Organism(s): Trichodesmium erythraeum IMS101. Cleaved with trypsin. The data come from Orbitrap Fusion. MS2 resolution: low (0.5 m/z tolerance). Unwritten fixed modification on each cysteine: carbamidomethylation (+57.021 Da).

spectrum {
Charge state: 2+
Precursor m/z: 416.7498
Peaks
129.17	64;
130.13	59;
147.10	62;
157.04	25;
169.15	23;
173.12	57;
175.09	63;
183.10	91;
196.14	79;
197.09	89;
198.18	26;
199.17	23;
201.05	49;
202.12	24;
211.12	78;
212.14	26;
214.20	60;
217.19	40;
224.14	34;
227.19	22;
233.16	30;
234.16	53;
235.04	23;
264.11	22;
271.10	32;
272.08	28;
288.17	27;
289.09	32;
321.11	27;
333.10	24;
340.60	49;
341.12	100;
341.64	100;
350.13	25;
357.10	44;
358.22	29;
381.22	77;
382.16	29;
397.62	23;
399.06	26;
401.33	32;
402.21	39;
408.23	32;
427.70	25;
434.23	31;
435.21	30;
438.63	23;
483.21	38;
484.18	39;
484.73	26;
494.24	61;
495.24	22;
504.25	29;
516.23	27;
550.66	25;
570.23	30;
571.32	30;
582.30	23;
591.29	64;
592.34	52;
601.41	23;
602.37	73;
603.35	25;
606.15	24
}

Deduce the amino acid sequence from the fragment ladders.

The precursor at m/z 416.7498, charge 2+, has a neutral mass of 831.485 Da.

y ladder from the C-terminus, baseline water + proton = 19.018:
y1 147.10: +128.08 = K/Q
y2 234.16: +87.06 = S
y3 381.22: +147.06 = F
y4 494.24: +113.02 = L/I
y5 591.29: +97.05 = P
How far from the last y ion to MH+? 241.20 = a gap that could be K/Q + L/I

From these steps alone: [241.20 Da]PLFS(K/Q). I and L are not distinguished.

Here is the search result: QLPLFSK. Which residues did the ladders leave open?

The gap of 241.20 is QL, calculated 241.143.
Whole peptide: calculated 831.485 Da, measured 831.485.

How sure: 0.99
Interpreted peaks: y3 at 381.22; y5 at 591.29; y1 at 147.10; y4 at 494.24; a2 at 214.20; y2 at 234.16; b2-H2O at 224.14; b3-H2O at 321.11; b5-NH3 at 582.30; y4 iso1 at 495.24